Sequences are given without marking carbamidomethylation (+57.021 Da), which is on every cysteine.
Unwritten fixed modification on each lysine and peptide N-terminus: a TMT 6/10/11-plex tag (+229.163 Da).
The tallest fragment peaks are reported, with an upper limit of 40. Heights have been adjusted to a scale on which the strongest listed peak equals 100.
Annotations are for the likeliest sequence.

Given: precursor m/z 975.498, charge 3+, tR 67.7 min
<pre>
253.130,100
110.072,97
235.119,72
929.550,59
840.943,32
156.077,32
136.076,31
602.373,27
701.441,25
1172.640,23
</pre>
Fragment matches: 156.077 -> y1; 253.130 -> y2; 602.373 -> b4; 701.441 -> b5; 929.550 -> b7; 1172.640 -> b10; 840.943 -> b15++; 235.119 -> y2-H2O; 110.072 -> imm H; 136.076 -> imm Y
Match: TTGIVLDAGDGVTHNVPVYEGYALPH
Confidence: 90%
Intensity explained: 100%
Bond coverage: 7 of 25
Order not fixed by the main ion series: T1-I4, L6-D7, A8-D10, G11-N15, V16-L24

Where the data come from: Origin (species): Danio rerio. Conditions of this sample: material: liver; time: 21 days exposure. Protease for the digest: trypsin. Acquired on Q Exactive.